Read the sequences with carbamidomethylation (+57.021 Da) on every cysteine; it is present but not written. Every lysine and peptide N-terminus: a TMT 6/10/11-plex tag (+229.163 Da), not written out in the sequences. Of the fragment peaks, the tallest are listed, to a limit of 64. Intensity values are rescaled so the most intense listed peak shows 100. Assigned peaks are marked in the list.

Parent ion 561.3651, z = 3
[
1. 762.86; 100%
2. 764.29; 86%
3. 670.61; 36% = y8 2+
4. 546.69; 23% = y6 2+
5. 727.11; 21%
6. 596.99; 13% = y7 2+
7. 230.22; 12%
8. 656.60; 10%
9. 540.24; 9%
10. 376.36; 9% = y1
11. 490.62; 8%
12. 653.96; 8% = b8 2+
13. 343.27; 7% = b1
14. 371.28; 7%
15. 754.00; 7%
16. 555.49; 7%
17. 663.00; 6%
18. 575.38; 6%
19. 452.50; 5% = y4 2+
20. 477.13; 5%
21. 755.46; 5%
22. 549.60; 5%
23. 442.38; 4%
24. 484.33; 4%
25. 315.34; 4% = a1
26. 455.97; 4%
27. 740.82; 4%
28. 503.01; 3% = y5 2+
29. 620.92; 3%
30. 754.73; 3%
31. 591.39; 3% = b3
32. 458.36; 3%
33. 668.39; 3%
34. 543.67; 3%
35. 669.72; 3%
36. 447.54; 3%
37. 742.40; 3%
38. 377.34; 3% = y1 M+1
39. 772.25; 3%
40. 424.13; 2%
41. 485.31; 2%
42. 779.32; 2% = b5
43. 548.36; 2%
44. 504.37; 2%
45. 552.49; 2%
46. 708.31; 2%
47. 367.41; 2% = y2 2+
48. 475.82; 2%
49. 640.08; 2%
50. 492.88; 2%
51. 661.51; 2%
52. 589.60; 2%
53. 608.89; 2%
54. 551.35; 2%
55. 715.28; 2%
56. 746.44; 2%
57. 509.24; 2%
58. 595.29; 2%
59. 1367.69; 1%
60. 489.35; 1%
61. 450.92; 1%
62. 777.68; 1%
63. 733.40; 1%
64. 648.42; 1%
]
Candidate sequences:
1. LFTSTGLKK	0.99
Modified residues: only the fixed ones | Chemical formula: C70[13C]12H139N14[15N]3O19 | Matched intensity: 24% | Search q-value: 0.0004 | Protein match: A-kinase anchor protein 12 (AKAP12, Q02952) | Measured neutral mass: 1681.073 Da | Order not fixed by the main ion series: G6-L7

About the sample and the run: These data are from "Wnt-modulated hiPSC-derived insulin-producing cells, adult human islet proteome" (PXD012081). The sample comes from Homo sapiens. Sample conditions: run type: fraction series; material: hiPSC-derived pancreatic endocrine cells and adult pancreatic islets (mixed in TMT pool); extract: basic pH reversed-phase peptide fraction. Peptides were generated by digestion with trypsin. Acquired on Orbitrap Fusion with CID. The fragment scans are low resolution (about ±0.5 m/z).